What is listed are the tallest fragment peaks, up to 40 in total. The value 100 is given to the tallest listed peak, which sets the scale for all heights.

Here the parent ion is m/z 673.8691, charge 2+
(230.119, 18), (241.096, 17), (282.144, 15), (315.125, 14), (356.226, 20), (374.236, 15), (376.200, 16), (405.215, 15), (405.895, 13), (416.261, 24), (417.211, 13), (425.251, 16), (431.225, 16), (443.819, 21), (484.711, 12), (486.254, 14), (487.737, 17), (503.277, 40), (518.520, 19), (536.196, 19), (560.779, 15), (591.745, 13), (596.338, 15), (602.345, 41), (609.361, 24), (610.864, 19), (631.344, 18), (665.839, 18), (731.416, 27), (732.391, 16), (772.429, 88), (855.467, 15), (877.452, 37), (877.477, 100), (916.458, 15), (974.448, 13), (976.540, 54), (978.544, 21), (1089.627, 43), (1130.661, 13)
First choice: EQLVFQVEQVK [99%]
Calculated monoisotopic mass: 1345.7242 Da
Intensity explained: 34%
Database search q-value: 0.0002
Observed mass: 1345.724 Da
Assignments:
  356.226 y_3-H2O
  374.236 y_3
  486.254 y_4-NH3
  503.277 y_4
  602.345 y_5
  877.477 y_7
  976.540 y_8
  1089.627 y_9

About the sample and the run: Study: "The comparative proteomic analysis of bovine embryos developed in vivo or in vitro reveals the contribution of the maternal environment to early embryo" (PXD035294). Sampled organism(s): Bos taurus. Experimental condition: material: pool of 4 embryos; time: 8-12 cell stage. Enzyme used for proteolysis: trypsin. Spectra were acquired on timsTOF.